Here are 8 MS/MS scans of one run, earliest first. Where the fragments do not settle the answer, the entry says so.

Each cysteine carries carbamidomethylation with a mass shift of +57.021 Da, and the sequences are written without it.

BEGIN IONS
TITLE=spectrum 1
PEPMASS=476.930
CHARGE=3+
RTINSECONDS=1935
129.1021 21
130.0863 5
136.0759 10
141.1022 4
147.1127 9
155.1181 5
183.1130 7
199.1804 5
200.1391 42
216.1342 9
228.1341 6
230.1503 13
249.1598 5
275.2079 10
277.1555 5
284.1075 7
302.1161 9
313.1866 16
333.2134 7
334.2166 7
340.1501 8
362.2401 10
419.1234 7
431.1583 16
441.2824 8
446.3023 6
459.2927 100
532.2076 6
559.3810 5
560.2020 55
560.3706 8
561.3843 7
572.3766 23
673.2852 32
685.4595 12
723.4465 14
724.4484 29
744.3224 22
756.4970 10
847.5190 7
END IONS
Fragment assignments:
y1-H2O 129.1021
y1-NH3 130.0863
y1 147.1127
SK internal 216.1342
y4++ 230.1503
y2 275.2079
b2-H2O 284.1075
b2 302.1161
PSK internal 313.1866
y3 362.2401
CEE internal 419.1234
b3 431.1583
y4-H2O 441.2824
y4 459.2927
a4 532.2076
b4 560.2020
y5 572.3766
b5 673.2852
y6 685.4595
b6 744.3224
y7 756.4970
Leading candidate: (+42.01)-VCEEIAIIPSKK [90%]
PTMs: acetylation on the N-terminus | Monoisotopic mass: 1427.7694 Da | Species: Homo sapiens

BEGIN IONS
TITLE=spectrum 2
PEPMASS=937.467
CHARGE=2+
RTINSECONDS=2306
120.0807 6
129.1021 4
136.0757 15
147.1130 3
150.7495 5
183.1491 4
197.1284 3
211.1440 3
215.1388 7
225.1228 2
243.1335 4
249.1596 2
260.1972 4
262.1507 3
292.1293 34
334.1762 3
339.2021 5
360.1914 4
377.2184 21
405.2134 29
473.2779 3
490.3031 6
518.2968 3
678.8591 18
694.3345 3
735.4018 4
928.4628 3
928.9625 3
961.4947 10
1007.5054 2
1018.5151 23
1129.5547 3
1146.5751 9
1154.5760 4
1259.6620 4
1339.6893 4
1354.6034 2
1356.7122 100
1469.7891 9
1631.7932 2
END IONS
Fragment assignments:
imm(F) 120.0807
y1-H2O 129.1021
imm(Y) 136.0757
y1 147.1130
a2 215.1388
b2-H2O 225.1228
b2 243.1335
y2 260.1972
precursor-H2O++ 928.4628
precursor-NH3++ 928.9625
y8 1007.5054
y9 1154.5760
y13 1631.7932
Leading candidate: (+42.01)-SIYGEKFEDENFILK [40%]

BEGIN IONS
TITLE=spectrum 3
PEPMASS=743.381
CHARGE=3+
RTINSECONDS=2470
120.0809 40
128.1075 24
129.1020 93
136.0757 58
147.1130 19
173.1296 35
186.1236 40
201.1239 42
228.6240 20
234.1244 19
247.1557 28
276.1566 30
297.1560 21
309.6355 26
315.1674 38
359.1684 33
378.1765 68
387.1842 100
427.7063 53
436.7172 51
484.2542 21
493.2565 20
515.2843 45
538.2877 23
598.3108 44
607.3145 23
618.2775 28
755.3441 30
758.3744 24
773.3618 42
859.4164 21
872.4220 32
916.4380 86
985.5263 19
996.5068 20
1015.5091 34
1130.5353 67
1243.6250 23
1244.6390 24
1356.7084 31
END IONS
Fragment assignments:
a1 128.1075
y1-H2O 129.1020
imm(Y) 136.0757
y1 147.1130
y2 276.1566
VGTG internal 315.1674
b6-H2O++ 378.1765
b6++ 387.1842
b7-H2O++ 427.7063
b7++ 436.7172
b8-H2O++ 484.2542
b8++ 493.2565
y4 538.2877
b10-H2O++ 598.3108
b10++ 607.3145
b6-H2O 755.3441
y6 758.3744
b6 773.3618
y7 859.4164
b7 872.4220
y8 916.4380
b8 985.5263
y9 1015.5091
y10 1130.5353
y11 1243.6250
y11 M+1 1244.6390
y12 1356.7084
Leading candidate: (+42.01)-LHDVEHVLIDVGTGYYVEK [30%]

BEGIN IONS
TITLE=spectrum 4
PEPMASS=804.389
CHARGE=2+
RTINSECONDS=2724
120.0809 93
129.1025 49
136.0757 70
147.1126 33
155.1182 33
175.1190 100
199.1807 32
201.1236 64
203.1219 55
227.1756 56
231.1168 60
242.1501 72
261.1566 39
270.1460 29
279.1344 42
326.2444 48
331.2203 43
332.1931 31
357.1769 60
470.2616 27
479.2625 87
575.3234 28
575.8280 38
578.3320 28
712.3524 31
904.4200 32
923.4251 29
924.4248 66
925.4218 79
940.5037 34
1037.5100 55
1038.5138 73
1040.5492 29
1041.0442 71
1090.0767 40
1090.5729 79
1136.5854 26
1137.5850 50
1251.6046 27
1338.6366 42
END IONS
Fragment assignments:
imm(F) 120.0809
y1-H2O 129.1025
y1 147.1126
a2 242.1501
b2 270.1460
b3 357.1769
y8 904.4200
y11 1251.6046
y12 1338.6366
Leading candidate: (+42.01)-NISFTVWDVGGQDK [40%]

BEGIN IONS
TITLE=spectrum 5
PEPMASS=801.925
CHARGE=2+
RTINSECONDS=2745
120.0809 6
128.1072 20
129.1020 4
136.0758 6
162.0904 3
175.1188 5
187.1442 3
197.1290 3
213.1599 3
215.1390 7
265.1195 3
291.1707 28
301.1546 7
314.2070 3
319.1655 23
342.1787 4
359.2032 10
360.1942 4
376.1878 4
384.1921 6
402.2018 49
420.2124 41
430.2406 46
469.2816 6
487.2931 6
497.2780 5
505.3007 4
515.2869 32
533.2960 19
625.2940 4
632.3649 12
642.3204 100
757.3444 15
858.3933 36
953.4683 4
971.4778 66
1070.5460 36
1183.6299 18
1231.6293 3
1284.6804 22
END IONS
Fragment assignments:
a1 128.1072
imm(Y) 136.0758
y1 175.1188
TL-CO internal 187.1442
TL-H2O internal 197.1290
LV internal 213.1599
TL internal 215.1390
YT internal 265.1195
a2 291.1707
b2-H2O 301.1546
TLV internal 314.2070
b2 319.1655
y3-NH3 342.1787
y3 359.2032
b3-H2O 402.2018
b3 420.2124
y4 430.2406
a4 505.3007
b4-H2O 515.2869
b4 533.2960
y6-NH3 625.2940
b5 632.3649
y6 642.3204
y7 757.3444
y8 858.3933
y9-H2O 953.4683
y9 971.4778
y10 1070.5460
y11 1183.6299
y12 1284.6804
Leading candidate: (+42.01)-LYTLVLTDPDAPSR [85%]
PTMs: acetylation on the N-terminus | Monoisotopic mass: 1601.8301 Da | Species: Homo sapiens

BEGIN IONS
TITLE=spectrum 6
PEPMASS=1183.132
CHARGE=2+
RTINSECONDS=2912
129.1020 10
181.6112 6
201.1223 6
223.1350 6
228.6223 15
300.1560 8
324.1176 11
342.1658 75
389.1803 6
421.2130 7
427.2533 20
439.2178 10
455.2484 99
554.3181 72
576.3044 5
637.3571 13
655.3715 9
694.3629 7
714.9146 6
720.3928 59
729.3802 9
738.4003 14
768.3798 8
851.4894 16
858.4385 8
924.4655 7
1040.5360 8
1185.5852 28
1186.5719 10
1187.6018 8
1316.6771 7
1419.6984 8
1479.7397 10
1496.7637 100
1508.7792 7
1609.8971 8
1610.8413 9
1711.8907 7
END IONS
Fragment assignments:
y1-H2O 129.1020
VT internal 201.1223
GEI internal 300.1560
b3 342.1658
y3-H2O 421.2130
a4 427.2533
y3 439.2178
b4 455.2484
b5 554.3181
b6-H2O 637.3571
b6 655.3715
b7-H2O 738.4003
y6 768.3798
b8-H2O 851.4894
y10 1185.5852
y13-NH3 1479.7397
y13 1496.7637
Leading candidate: (+42.01)-LGEIVTTIPTIGFNVETVEYK [40%]

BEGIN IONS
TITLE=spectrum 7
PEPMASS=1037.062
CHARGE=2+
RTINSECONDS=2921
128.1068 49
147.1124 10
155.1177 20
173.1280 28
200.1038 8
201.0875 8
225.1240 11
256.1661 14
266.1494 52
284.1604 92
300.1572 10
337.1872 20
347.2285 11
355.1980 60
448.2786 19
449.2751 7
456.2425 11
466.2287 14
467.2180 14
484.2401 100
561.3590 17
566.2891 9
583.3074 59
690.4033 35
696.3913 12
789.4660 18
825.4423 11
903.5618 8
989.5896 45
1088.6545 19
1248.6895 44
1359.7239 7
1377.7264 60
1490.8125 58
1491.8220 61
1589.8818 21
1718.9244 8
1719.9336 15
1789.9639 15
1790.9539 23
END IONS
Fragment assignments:
a1 128.1068
y1 147.1124
QA internal 200.1038
AE internal 201.0875
a2 256.1661
b2-H2O 266.1494
b2 284.1604
AEV internal 300.1572
b3-H2O 337.1872
y3 347.2285
b3 355.1980
y4 448.2786
a4 456.2425
b4-H2O 466.2287
b4-NH3 467.2180
b4 484.2401
y5 561.3590
b5 583.3074
y6 690.4033
b6 696.3913
y7 789.4660
b7 825.4423
y9 989.5896
y10 1088.6545
y11 1248.6895
y12-H2O 1359.7239
y12 1377.7264
y13 1490.8125
y13 M+1 1491.8220
y14 1589.8818
y15 1718.9244
y15 M+1 1719.9336
y16 1789.9639
y16 M+1 1790.9539
Leading candidate: (+42.01)-LQAEVLECVSLVELTSLK [55%]

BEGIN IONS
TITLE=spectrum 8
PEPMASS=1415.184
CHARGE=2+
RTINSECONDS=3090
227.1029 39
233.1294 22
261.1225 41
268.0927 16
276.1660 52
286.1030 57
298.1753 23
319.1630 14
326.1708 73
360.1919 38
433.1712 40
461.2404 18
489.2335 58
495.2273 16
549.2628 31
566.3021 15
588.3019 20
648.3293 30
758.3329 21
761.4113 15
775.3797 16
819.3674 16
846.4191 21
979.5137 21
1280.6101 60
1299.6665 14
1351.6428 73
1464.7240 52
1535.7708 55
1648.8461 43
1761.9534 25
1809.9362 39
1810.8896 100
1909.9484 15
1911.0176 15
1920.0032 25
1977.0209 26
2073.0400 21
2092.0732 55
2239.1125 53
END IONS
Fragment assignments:
b2-H2O 268.0927
b2 286.1030
y3 319.1630
b3 433.1712
b6 758.3329
y7 775.3797
y8 846.4191
Leading candidate: (+42.01)-DQFPEVYVPTVFENYIADIEVDGK [35%]

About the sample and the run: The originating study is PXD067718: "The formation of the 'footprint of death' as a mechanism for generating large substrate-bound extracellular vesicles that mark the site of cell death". Species: Homo sapiens. A431 cells treated with ABT-737 plus S63845; FOOD enriched in situ by PBS washes and trypsin/EDTA, lysed; SDS-PAGE, 10 bands per lane, in-gel trypsin digestion; nano-LC C18, Orbitrap Eclipse, positive DDA, HCD. Sample details: strain: A431; treatment: BH3-mimetic cocktail (ABT-737 plus S63845); dose: 2.5 µM ABT-737, 0.5 µM S63845. The peptides result from digestion with trypsin. Spectra from Orbitrap Eclipse, fragmentation method HCD.